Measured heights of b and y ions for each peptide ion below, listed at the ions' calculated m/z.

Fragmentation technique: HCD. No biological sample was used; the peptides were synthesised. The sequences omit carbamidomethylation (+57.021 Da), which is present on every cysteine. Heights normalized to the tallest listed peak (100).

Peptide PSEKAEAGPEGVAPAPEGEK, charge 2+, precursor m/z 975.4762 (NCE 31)
[147.113,3] = y1
[185.092,5] = b2
[276.155,2] = y2
[314.135,22] = b3
[333.177,25] = y3
[442.230,37] = b4
[462.219,2] = y4
[513.267,33] = b5
[542.269,3] = y11++
[559.272,95] = y5
[630.309,8] = y6
[642.309,38] = b6
[713.346,54] = b7
[727.362,100] = y7
[770.368,33] = b8
[798.399,57] = y8
[818.912,18] = y17++
[867.421,3] = b9
[883.434,9] = y18++
[897.468,6] = y9
[902.423,3] = b19++
[926.950,7] = y19++
[954.489,22] = y10
[996.463,11] = b10
[1053.485,3] = b11
[1152.553,27] = b12
[1180.584,31] = y12
[1223.590,37] = b13
[1237.606,54] = y13
[1308.643,30] = y14
[1320.643,2] = b14
[1391.680,19] = b15
[1437.686,17] = y15
[1508.723,15] = y16

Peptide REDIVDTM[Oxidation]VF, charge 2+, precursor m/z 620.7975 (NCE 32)
[166.086,79] = y1
[265.155,35] = y2
[286.151,4] = b2
[307.169,4] = b5++
[364.682,5] = b6++
[401.178,19] = b3
[415.206,11] = b7++
[488.724,5] = b8++
[514.262,31] = b4
[613.330,50] = b5
[728.357,61] = b6
[829.405,45] = b7
[976.440,100] = b8
[1075.509,6] = b9

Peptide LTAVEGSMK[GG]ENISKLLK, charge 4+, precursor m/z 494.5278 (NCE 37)
[147.113,100] = y1
[187.144,85] = y3++
[215.139,45] = b2
[260.197,79] = y2
[373.281,46] = y3
[472.792,7] = y8++
[501.376,20] = y4
[588.408,87] = y5
[593.861,42] = y9++
[659.382,33] = y10++
[701.492,21] = y6
[702.898,22] = y11++
[731.408,54] = y12++
[795.930,44] = y13++
[815.535,46] = y7
[845.464,18] = y14++
[944.578,66] = y8
[1186.715,20] = y9

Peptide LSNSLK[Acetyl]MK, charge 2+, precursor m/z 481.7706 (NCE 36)
[147.113,19] = y1
[201.123,37] = b2
[278.153,34] = y2
[315.166,15] = b3
[402.198,11] = b4
[448.259,100] = y3
[561.343,32] = y4
[648.375,47] = y5
[762.418,56] = y6
[849.450,85] = y7

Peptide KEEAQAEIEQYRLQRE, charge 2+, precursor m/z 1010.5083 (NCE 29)
[258.145,5] = b2
[304.162,8] = y2
[432.220,6] = y3
[458.225,6] = b4
[545.304,12] = y4
[586.283,9] = b5
[617.831,9] = y9++
[657.320,9] = b6
[717.870,9] = y11++
[781.900,6] = y12++
[786.363,15] = b7
[817.418,92] = y13++
[864.469,3] = y6
[881.940,100] = y14++
[899.447,11] = b8
[936.982,71] = b15++
[992.527,26] = y7
[1028.490,17] = b9
[1121.570,5] = y8
[1234.654,11] = y9

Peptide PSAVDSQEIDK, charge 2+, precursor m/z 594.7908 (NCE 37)
[147.113,32] = y1
[185.092,83] = b2
[256.129,89] = b3
[262.140,73] = y2
[355.198,19] = b4
[375.224,50] = y3
[470.225,25] = b5
[504.266,45] = y4
[557.257,4] = b6
[632.325,15] = y5
[685.315,7] = b7
[719.357,78] = y6
[814.358,11] = b8
[834.384,90] = y7
[933.452,48] = y8
[1004.490,58] = y9
[1042.469,1] = b10
[1091.521,100] = y10

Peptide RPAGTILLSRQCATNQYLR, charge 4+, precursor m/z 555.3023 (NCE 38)
[175.119,74] = y1
[288.203,18] = y2
[355.221,8] = b7++
[382.220,7] = b4
[451.266,29] = y3
[455.279,24] = b9++
[483.267,98] = b5
[579.325,29] = y4
[596.352,100] = b6
[597.359,36] = b11++
[655.325,10] = y10++
[677.375,13] = b12++
[693.368,27] = y5
[698.841,50] = y11++
[709.436,26] = b7
[712.893,9] = b13++
[755.383,95] = y12++
[763.417,63] = b14++
[794.416,26] = y6
[811.925,57] = y13++
[820.438,8] = b15++
[865.453,7] = y7

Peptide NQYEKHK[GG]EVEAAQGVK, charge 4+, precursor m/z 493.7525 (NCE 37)
[147.113,93] = y1
[216.134,4] = y4++
[243.109,48] = b2
[246.181,21] = y2
[251.653,5] = y5++
[287.171,2] = y6++
[303.203,100] = y3
[406.172,12] = b3
[431.261,57] = y4
[502.298,75] = y5
[521.757,4] = b7++
[557.269,3] = b13+++
[573.336,74] = y6
[576.276,10] = b14+++
[586.278,8] = b8++
[635.812,5] = b9++
[655.347,11] = y11++
[700.334,5] = b10++
[702.378,32] = y7
[735.852,9] = b11++
[800.369,7] = b6
[801.446,13] = y8
[865.447,9] = y14++
[930.489,9] = y9

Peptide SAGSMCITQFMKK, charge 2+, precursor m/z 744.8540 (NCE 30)
[147.113,29] = y1
[159.076,33] = b2
[216.098,22] = b3
[275.208,23] = y2
[303.130,28] = b4
[406.248,18] = y3
[434.170,10] = b5
[528.272,15] = y8++
[553.317,29] = y4
[593.793,23] = y9++
[594.201,3] = b6
[637.309,28] = y10++
[665.819,87] = y11++
[681.375,21] = y5
[701.338,13] = y12++
[707.285,3] = b7
[782.423,83] = y6
[895.507,40] = y7
[1055.538,100] = y8
[1083.460,3] = b10
[1186.578,41] = y9
[1273.610,10] = y10
[1330.632,25] = y11